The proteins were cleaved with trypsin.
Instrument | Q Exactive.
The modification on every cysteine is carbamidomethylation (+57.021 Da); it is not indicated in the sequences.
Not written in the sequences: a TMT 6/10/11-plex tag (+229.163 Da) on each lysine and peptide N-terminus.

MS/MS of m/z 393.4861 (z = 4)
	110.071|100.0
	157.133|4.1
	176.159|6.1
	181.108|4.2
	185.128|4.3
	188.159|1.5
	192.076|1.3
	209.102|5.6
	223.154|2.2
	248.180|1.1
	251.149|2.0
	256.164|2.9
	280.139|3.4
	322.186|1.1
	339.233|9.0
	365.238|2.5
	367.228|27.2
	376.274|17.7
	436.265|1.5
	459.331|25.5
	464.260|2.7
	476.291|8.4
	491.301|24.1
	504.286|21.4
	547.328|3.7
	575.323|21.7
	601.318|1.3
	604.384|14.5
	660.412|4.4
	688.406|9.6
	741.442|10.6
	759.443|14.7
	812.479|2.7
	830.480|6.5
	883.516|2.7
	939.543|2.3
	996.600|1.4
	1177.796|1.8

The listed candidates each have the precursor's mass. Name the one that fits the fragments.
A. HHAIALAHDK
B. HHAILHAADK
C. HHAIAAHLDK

Result: C, HHAIAAHLDK.

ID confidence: very strong, 99%
Identified fragments: 110.071 H immonium, 157.133 int(AI-CO), 181.108 int(HA-CO), 185.128 int(AI), 209.102 int(HA), 223.154 int(HL-CO), 251.149 int(HL), 256.164 int(AIA), 280.139 int(AAH), 322.186 int(HAI), 339.233 a1, 367.228 b1, 376.274 y1, 476.291 a2, 491.301 y2, 504.286 b2, 547.328 a3, 575.323 b3, 604.384 y3, 660.412 a4, 688.406 b4, 741.442 y4, 759.443 b5, 812.479 y5, 830.480 b6, 883.516 y6, 996.600 y7